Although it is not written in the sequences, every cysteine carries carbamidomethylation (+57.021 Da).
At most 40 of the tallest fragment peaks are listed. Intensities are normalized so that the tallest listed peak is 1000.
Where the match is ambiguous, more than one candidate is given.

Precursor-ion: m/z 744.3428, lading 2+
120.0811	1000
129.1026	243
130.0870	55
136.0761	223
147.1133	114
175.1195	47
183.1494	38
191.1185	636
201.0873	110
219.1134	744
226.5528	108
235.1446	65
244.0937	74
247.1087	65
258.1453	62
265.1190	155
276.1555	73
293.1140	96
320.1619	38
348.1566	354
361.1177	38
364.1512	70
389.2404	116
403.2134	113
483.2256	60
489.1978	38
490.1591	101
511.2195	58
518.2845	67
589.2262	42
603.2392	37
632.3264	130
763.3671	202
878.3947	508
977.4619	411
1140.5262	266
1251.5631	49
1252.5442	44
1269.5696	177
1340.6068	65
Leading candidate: FAEYVDMNELEK
Reliability: 99%
Formula: C66H98N14O23S | Monoisotopic mass: 1486.6650 Da | Precursor mass error: +4.1 ppm | Explained intensity: 92% | Backbone bonds with an ion: 11 of 11 | Protein match: Polyribonucleotide nucleotidyltransferase (pnp, H9U9Z9) | Residues: 245-256 | Taxon: Fervidobacterium pennivorans | Precursor neutral mass: 1486.671 Da | Order not fixed by the main ion series: none
Peaks accounted for: 120.0811 = immonium F, 129.1026 = y1-H2O, 130.0870 = y1-NH3, 136.0761 = immonium Y, 147.1133 = y1, 191.1185 = a2, 201.0873 = internal AE, 219.1134 = b2, 244.0937 = internal NE, 258.1453 = y2-H2O, 265.1190 = internal EY-CO, 276.1555 = y2, 293.1140 = internal EY, 320.1619 = a3, 348.1566 = b3, 361.1177 = internal DMN, 364.1512 = internal AEY, 389.2404 = y3, 483.2256 = a4, 490.1591 = internal DMNE, 511.2195 = b4, 518.2845 = y4, 632.3264 = y5, 763.3671 = y6, 878.3947 = y7, 977.4619 = y8, 1140.5262 = y9, 1251.5631 = y10-H2O, 1252.5442 = y10-NH3, 1269.5696 = y10, 1340.6068 = y11

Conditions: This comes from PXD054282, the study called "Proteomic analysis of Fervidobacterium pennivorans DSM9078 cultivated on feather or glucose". Organism(s): Fervidobacterium pennivorans DSM 9078. The sample: strain: DSM 9078; genome: CP003260. Cleaved with trypsin. Spectrometer: Orbitrap Exploris 480.